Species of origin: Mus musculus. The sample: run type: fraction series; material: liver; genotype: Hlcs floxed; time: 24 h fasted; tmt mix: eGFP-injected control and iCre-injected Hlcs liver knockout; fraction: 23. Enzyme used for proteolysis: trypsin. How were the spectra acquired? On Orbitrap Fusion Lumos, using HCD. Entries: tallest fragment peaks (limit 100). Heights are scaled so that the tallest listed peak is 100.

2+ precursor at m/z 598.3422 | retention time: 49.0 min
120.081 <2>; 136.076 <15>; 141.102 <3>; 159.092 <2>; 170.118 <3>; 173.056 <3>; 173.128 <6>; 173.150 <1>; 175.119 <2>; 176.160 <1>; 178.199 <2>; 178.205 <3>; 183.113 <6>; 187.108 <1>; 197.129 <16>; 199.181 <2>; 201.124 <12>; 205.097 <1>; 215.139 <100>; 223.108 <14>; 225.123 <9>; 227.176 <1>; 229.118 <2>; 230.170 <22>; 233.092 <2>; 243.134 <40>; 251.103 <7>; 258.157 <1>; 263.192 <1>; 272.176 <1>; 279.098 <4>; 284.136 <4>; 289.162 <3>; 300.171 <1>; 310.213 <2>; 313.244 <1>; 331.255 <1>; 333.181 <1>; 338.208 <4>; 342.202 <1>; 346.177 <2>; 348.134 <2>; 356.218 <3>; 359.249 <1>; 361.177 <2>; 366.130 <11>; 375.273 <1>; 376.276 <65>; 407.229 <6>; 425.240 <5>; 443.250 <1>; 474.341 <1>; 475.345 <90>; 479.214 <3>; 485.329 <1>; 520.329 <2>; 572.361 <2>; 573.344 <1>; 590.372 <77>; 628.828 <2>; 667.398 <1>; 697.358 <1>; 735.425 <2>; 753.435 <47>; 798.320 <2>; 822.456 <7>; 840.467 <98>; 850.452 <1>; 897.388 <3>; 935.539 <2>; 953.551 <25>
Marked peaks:
376.276  y(1)
475.345  y(2)
590.372  y(3)
753.435  y(4)
840.467  y(5)
953.551  y(6)
243.134  b(2)
356.218  b(3)
443.250  b(4)
359.249  y(1)-NH3
572.361  y(3)-H2O
573.344  y(3)-NH3
735.425  y(4)-H2O
822.456  y(5)-H2O
935.539  y(6)-H2O
225.123  b(2)-H2O
338.208  b(3)-H2O
425.240  b(4)-H2O
215.139  a(2)
173.128  internal-IS-CO
183.113  internal-IS-H2O
199.181  internal-II-CO
201.124  internal-IS
223.108  internal-SY-CO
227.176  internal-II
233.092  internal-SY-H2O
251.103  internal-SY
279.098  internal-YD
366.130  internal-SYD
479.214  internal-ISYD
136.076  imm. Y
230.170  tag ion
Peptide matches: {"EIISYDVK[TMT6plex]": "confident, 99%"}
Elemental formula: C52[13C]4H91N10[15N]O17
Monoisotopic mass: 1194.6699 Da
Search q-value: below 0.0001
Source protein: N-acylneuraminate cytidylyltransferase (Cmas, Q99KK2)
Position in protein: 297-304
Taxon: Mus musculus
Measured neutral mass: 1194.670 Da